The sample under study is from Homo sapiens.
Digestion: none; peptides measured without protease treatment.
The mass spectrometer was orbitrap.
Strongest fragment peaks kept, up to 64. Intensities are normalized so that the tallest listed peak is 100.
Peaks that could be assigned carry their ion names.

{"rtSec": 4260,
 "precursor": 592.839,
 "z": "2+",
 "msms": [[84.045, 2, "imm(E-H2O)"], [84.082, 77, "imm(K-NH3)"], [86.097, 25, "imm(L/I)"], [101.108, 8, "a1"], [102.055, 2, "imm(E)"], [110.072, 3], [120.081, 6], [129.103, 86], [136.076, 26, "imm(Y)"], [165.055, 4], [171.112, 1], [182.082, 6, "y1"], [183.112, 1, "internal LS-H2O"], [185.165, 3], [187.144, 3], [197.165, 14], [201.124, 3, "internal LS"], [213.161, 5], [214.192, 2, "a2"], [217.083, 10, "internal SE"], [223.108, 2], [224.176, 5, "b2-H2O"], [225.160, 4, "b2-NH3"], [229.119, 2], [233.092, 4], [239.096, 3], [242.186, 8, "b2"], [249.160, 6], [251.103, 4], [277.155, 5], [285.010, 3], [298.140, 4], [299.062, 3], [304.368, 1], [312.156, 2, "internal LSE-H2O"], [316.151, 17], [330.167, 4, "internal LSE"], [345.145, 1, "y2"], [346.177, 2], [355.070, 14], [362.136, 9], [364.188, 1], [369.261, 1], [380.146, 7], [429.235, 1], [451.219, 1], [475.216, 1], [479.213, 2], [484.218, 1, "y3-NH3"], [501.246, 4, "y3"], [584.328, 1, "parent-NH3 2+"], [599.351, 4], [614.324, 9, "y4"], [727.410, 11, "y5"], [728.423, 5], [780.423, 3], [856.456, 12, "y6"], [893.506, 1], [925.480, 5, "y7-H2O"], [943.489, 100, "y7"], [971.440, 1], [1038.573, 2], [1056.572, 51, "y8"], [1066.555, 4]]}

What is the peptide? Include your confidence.
KLSELLRYY, probability 99%

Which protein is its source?
Heat shock protein HSP 90-alpha (HSP90AA1, P07900), residues 458 to 466.

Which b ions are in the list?
b2.

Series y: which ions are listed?
y1, y2, y3, y4, y5, y6, y7 and y8.

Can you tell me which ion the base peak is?
The ion at m/z 943.489 is y7, corresponding to the last 7 residues (SELLRYY), charge 1+.